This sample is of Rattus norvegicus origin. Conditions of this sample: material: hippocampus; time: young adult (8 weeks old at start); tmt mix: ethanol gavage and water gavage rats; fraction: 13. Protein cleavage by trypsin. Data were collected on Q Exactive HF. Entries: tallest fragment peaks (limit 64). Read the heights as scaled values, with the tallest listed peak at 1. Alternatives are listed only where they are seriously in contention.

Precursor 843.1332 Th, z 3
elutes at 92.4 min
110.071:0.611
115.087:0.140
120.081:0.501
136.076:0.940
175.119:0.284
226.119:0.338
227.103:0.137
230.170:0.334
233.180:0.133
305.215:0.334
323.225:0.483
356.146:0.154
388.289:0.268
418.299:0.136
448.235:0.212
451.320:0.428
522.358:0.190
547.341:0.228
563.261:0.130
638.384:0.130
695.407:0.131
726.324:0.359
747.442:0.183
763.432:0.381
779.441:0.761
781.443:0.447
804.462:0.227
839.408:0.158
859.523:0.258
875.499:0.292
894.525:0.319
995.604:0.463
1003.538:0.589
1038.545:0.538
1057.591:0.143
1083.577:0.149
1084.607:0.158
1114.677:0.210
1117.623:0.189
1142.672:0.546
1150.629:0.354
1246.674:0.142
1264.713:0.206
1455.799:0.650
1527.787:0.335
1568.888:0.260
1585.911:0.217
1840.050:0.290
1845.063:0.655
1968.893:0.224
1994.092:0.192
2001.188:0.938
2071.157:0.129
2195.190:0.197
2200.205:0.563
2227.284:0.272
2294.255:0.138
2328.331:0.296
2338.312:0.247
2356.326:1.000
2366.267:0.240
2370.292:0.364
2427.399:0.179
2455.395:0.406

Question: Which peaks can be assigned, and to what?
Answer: 110.071 [imm H]; 120.081 [imm F]; 136.076 [imm Y]; 305.215 [intact tag]; 451.320 [y1]; 522.358 [y2]; 638.384 [b3]; 695.407 [b4]; 779.441 [y4]; 1003.538 [y6]; 1038.545 [b7]; 1083.577 [y16^2]; 1264.713 [b9]

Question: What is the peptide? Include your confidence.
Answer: (+304.21)-GYIGLDDILLFSHPC(+57.02)AK(+304.21)
Confidence: 99%
Next best: none

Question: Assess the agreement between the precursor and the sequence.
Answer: Calc. m/z 843.1340, error -0.9 ppm.